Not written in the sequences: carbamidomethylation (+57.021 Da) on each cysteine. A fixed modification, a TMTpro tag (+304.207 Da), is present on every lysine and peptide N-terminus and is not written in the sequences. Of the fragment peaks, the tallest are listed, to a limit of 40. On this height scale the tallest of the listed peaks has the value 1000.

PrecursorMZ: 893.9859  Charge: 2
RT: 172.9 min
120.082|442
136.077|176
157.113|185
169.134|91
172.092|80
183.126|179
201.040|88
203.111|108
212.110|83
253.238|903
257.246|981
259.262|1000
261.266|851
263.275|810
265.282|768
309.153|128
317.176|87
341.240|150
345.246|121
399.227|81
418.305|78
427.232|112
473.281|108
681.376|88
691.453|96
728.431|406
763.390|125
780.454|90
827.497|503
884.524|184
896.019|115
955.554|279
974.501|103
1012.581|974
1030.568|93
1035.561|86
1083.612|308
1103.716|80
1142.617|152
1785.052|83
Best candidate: YFLVGAGAIGCELL
Probability: 0.70
Could also be: none of these, 0.30
Peak annotations: b7 = 1012.58, b4 = 827.50, immonium F = 120.08, b3 = 728.43, b8 = 1083.61, b6 = 955.55, b5 = 884.52, immonium Y = 136.08

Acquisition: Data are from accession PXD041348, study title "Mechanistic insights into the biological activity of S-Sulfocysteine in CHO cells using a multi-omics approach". The sample material stems from Cricetulus griseus. The sample: run type: fraction series; strain: CHO-K1 GS; material: cells; extract: tryptic peptides, high pH reversed-phase fraction; fraction: fraction 3. Proteins were digested with trypsin. Source instrument: timsTOF Pro.